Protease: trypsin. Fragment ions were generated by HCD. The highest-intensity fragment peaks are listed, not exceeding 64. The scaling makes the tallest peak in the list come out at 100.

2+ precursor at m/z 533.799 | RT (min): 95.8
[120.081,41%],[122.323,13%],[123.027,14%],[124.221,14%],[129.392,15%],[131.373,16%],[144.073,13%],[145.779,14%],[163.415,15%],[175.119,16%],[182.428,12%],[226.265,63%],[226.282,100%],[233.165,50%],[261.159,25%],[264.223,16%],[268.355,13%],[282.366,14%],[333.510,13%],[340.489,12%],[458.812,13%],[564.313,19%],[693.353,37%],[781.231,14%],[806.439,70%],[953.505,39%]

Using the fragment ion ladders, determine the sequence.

The precursor at m/z 533.799, charge 2+, has a neutral mass of 1065.583 Da.

Series: y; read from: C-terminus; start: water plus a proton (19.018):
y1 175.119: +156.101 = R
y ion 564.313: +389.194 = a gap, left open
y ion 693.353: +129.040 = E
y ion 806.439: +113.086 = L/I
y ion 953.505: +147.066 = F
Interval from the last y ion to the full peptide (MH+): 113.09 = L/I

Sequence with mass gaps: LFLE[gap 389.194]R. L stands for leucine or isoleucine, which have the same mass.

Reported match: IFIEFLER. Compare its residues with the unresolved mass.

- FLE: calculated 389.195, observed 389.194
Peptide mass: 1065.586 Da (calculated).

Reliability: 0.99
Fragment matches:
- 120.08: imm. F
- 175.12: y1
- 233.17: a2
- 261.16: b2
- 564.31: y4
- 693.35: y5
- 806.44: y6
- 953.51: y7